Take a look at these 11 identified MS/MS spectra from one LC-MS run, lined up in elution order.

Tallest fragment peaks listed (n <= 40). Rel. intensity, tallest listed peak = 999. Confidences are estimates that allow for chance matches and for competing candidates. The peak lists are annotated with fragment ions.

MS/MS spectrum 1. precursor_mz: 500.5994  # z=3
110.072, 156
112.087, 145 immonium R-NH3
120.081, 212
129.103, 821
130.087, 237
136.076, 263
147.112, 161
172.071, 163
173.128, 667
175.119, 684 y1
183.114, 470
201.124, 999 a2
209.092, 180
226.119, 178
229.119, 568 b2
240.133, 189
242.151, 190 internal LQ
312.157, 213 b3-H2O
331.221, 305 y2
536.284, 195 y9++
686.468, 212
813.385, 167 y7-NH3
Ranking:
1. LDTVLQASPEDRR	0.90
Elemental formula: C62H106N20O23 | Calculated monoisotopic mass: 1498.7740 Da | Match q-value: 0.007

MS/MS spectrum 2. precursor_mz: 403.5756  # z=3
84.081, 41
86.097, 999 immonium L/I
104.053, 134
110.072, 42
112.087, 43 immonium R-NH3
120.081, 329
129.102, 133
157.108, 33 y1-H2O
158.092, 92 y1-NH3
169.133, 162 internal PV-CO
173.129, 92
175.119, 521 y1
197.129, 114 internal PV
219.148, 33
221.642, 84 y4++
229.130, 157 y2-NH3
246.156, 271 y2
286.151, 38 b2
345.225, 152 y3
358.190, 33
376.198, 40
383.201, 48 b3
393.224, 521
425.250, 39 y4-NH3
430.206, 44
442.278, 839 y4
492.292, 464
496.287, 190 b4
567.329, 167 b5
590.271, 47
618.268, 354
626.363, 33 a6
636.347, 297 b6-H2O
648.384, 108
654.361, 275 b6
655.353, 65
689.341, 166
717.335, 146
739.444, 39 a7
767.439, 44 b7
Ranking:
1. REPLASLPVAR	0.99
Elemental formula: C53H93N17O15 | Calculated monoisotopic mass: 1207.7037 Da | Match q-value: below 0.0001
Another precursor seems to contribute: GRDTMGVVFAR (3+, m/z 403.54): 393.224 (y3), 430.206 (b4), 492.292 (y4), 618.268 (b6), 648.384 (y6), 717.335 (b7)

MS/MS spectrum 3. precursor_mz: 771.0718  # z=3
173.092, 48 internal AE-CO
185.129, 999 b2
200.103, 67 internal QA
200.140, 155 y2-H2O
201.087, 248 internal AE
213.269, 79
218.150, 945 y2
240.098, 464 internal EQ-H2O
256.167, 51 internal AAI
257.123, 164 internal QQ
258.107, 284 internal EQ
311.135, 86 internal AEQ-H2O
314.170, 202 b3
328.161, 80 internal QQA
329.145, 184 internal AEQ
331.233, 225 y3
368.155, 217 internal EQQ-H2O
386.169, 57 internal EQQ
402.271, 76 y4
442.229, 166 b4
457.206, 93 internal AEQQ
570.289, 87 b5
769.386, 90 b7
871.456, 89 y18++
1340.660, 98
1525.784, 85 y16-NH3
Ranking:
1. IAEQQAQADKARAEGEAAAAIAK	0.90
Elemental formula: C96H163N31O35 | Calculated monoisotopic mass: 2310.1928 Da | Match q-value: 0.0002

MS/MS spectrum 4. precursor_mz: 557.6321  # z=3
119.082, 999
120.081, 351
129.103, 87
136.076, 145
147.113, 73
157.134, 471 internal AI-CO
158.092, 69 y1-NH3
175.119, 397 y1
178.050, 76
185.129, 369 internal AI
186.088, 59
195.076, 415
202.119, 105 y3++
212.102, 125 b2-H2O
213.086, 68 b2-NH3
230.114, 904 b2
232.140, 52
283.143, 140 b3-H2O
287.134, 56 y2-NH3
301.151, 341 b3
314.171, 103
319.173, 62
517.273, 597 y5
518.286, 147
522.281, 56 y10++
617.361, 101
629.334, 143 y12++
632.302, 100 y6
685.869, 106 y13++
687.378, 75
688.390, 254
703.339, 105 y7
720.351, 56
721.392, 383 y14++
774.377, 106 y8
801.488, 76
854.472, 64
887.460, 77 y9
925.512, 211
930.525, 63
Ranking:
1. TQAIVDRLAADGGVER	0.99
Elemental formula: C69H119N23O25 | Calculated monoisotopic mass: 1669.8747 Da | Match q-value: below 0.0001

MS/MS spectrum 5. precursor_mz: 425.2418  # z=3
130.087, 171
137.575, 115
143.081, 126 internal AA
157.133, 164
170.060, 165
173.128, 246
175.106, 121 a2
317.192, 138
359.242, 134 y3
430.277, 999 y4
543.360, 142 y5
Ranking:
1. TTAEIGSAIAARL	0.90
Elemental formula: C54H96N16O19 | Calculated monoisotopic mass: 1272.7038 Da | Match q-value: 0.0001

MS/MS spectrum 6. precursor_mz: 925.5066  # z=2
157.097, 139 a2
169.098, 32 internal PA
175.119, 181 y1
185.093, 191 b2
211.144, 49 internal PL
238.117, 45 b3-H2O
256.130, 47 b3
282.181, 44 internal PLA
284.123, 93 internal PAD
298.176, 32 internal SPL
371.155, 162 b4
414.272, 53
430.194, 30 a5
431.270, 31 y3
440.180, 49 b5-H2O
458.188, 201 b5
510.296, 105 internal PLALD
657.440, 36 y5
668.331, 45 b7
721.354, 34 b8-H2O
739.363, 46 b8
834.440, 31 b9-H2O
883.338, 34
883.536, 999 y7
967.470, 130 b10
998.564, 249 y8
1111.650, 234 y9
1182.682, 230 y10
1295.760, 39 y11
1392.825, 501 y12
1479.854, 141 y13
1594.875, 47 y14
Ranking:
1. SPADSPLALDPELLQKR	0.99
Elemental formula: C81H136N22O27 | Calculated monoisotopic mass: 1848.9945 Da | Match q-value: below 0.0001

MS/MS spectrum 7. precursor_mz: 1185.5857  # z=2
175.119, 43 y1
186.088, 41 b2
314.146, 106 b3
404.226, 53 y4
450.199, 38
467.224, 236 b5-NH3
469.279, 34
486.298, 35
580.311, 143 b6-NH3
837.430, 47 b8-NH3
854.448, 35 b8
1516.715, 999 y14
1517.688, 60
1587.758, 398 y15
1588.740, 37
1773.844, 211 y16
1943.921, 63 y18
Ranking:
1. QGQLGLWAPC[Carbamidomethyl]QGQEATQIGTAR	0.90
Elemental formula: C100H160N32O33S | Calculated monoisotopic mass: 2369.1546 Da | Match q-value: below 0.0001

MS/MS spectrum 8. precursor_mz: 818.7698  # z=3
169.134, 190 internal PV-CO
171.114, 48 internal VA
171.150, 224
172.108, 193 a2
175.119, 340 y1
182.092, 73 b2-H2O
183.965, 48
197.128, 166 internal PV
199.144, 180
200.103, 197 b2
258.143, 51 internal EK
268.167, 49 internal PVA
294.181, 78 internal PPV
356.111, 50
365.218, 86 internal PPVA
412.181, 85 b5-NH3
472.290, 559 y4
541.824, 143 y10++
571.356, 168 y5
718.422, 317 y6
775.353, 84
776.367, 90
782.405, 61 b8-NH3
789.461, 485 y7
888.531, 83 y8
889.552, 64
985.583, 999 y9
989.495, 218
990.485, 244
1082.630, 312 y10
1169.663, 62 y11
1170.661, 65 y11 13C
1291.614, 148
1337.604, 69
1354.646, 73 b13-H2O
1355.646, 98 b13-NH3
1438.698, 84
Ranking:
1. QATGAEKLLEEDSPPVAFVPTVR	0.90
Elemental formula: C109H176N28O36 | Calculated monoisotopic mass: 2453.2802 Da | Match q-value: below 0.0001

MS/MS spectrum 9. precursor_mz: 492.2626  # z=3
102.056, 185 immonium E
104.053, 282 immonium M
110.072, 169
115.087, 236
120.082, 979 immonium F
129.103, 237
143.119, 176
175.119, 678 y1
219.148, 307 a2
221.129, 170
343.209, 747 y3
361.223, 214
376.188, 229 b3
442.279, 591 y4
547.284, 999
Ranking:
1. VFELLMGNEVAPR	0.90
Elemental formula: C66H107N17O19S | Calculated monoisotopic mass: 1473.7650 Da | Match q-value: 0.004

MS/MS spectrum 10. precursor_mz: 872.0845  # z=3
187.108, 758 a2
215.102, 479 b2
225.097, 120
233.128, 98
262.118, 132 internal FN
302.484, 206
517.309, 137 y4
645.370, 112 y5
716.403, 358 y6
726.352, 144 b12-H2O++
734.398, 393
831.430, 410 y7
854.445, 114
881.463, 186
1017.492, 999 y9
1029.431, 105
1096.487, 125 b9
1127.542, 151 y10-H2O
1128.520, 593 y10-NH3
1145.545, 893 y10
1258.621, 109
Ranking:
1. DVFNEDFTKM[Oxidation]LIQGEDAQQTIR	0.90
Elemental formula: C112H176N30O40S | Calculated monoisotopic mass: 2613.2381 Da | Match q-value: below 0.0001

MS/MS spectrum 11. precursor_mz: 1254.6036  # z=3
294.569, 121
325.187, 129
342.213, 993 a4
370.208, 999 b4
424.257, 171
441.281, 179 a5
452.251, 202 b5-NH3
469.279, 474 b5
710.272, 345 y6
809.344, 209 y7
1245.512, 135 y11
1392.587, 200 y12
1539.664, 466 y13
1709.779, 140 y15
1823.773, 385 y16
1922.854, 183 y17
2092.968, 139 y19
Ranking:
1. AANIVFDDAPIDQAVEGIVNGIFFNQGHVC[Carbamidomethyl]C[Carbamidomethyl]AGSR	0.90
Elemental formula: C163H249N47O52S2 | Calculated monoisotopic mass: 3760.7726 Da | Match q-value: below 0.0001

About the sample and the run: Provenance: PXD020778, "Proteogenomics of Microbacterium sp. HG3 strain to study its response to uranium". The sample under study is from Microbacterium sp. The sample: strain: HG3. Proteins were cut into peptides with trypsin. Instrument | Q Exactive HF.